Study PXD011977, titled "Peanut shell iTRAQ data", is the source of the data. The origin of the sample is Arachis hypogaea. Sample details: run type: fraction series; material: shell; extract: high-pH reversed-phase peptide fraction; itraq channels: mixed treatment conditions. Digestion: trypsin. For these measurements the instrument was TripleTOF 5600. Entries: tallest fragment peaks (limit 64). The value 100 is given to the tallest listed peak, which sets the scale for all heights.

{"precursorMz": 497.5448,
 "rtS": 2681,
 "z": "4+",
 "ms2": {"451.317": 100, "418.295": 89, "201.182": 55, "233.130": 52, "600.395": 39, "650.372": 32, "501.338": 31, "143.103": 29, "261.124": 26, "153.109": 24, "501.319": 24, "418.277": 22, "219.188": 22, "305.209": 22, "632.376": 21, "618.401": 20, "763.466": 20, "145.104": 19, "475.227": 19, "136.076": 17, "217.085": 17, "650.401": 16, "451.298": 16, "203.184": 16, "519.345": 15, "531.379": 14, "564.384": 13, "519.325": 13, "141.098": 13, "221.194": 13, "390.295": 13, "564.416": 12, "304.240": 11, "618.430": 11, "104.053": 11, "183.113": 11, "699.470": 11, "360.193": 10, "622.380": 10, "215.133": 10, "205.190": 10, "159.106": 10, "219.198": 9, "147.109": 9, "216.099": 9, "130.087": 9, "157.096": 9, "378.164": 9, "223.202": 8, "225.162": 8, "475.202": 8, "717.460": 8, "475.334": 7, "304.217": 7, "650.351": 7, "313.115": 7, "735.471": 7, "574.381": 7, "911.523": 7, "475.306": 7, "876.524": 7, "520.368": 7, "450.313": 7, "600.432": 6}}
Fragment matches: 451.317 y1 +K[+304.2054]; 564.416 y2 +L; 911.523 y5 +DMT; 418.295 b1 +[+304.2054]-L; 531.379 b2 +I; 618.401 b3 +S; 717.460 b4 +V; 600.395 b3-H2O; 699.470 b4-H2O; 390.295 a1; 360.193 VPY internal; 378.164 YVD internal; 104.053 imm M; 136.076 imm Y; 305.209 cleaved tag
Leading candidate: [+304.2054]-LISVPYVDMTLK[+304.2054]
Probability: 99%
Could also be: nothing close
Modifications: an iTRAQ 8-plex tag on the N-terminus and an iTRAQ 8-plex tag on K12; Molecular formula: C78[13C]14H155N19[15N]2O24S; Monoisotopic mass: 1986.1685 Da; Bonds covered: 7 of 11; Precursor neutral mass: 1986.150 Da; Order not shown by the fragments: P5-V7, D8-T10